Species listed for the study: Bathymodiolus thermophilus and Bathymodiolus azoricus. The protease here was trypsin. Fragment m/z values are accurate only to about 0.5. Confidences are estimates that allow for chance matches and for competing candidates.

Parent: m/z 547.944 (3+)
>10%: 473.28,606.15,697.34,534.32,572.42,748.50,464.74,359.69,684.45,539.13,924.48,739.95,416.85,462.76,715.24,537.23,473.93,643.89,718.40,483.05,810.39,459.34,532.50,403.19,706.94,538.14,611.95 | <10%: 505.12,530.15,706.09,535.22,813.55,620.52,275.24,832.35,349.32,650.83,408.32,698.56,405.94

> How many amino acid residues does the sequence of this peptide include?
16 residues in total.

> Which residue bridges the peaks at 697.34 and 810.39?
The gap amounts to 113.05; the matching residue is leucine or isoleucine (L/I) at residue mass 113.08.

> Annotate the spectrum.
mz,ion
275.24,y3 +GAK
403.19,y4 +Q
534.32,y5 +M
697.34,y6 +Y
810.39,y7 +L
405.94,y7 2+
924.48,y8 +N
462.76,y8 2+
718.40,b8
359.69,b8 2+
832.35,b9 +N
416.85,b9 2+
473.28,b10 2+ +L
620.52,b12 2+ +YM
684.45,b13 2+ +Q
748.50,b15 2+ +GA
464.74,b10-H2O 2+ or b10-NH3 2+
535.22,y5 M+1

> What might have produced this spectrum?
{"GGHPVQAANLYMQGAK": "99%"}

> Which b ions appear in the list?
b8, b9, b10, b12, b13 and b15.

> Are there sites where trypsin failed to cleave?
Zero.

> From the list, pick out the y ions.
y3, y4, y5, y6, y7 and y8.

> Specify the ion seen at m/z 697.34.
The ion at m/z 697.34 is y6, corresponding to the last 6 residues (YMQGAK), charge 1+.